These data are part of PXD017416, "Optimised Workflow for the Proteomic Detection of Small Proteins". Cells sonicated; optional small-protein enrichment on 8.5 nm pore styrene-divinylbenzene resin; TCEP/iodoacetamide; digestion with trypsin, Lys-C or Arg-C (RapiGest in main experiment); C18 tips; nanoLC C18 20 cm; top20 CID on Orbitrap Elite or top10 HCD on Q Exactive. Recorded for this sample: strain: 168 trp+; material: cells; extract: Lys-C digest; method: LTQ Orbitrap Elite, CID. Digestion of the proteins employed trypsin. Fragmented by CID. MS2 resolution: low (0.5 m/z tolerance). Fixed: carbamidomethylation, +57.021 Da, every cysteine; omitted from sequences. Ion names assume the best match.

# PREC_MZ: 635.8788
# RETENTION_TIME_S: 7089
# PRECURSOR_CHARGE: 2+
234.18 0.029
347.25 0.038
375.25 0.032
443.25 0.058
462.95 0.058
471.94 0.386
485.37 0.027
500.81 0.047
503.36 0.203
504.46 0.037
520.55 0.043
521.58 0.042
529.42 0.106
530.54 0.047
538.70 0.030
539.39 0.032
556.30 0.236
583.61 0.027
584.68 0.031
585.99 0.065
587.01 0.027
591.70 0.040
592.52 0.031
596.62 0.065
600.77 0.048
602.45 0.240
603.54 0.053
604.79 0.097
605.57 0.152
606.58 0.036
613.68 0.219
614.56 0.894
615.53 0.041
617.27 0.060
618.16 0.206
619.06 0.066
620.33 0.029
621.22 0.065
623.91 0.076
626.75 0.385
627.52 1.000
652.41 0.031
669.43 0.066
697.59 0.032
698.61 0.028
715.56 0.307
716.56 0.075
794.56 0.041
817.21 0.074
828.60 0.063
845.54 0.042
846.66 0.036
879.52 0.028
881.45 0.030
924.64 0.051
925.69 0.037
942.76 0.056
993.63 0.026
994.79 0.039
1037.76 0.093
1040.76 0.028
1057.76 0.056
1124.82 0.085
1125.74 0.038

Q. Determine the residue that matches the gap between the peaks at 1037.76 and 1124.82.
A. The gap is 87.06, which matches serine (S), residue mass 87.03.

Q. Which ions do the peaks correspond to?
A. {"y2 +SK": 234.18, "y3 +L": 347.25, "y4 +R": 503.36, "y5 +V": 602.45, "y6 +L": 715.56, "y7 +L": 828.60, "y8 +N": 942.76, "y8++": 471.94, "y9 +D": 1057.76, "y9++": 529.42, "b4": 443.25, "b5 +L": 556.30, "b6 +L": 669.43, "b9 +VRL": 1037.76, "b10 +S": 1124.82, "y4-H2O": 485.37, "y6-H2O": 697.59, "y9-NH3": 1040.76, "b5-NH3": 539.39, "b6-NH3": 652.41, "precursor-H2O++": 626.75, "y4 13C": 504.46, "y5 13C": 603.54, "y6 13C": 716.56, "b10 13C": 1125.74}

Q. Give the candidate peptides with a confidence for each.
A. (carb)-GIDNLLVRLSK [85%]; or other [15%]

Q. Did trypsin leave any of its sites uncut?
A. 1 missed: after R8.

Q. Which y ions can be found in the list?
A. y2, y3, y4, y5, y6, y7, y8 and y9.

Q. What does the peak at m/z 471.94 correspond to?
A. m/z 471.94 corresponds to y8++, i.e. the last 8 residues (NLLVRLSK), charge 2+.

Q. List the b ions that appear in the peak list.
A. b4, b5, b6, b9 and b10.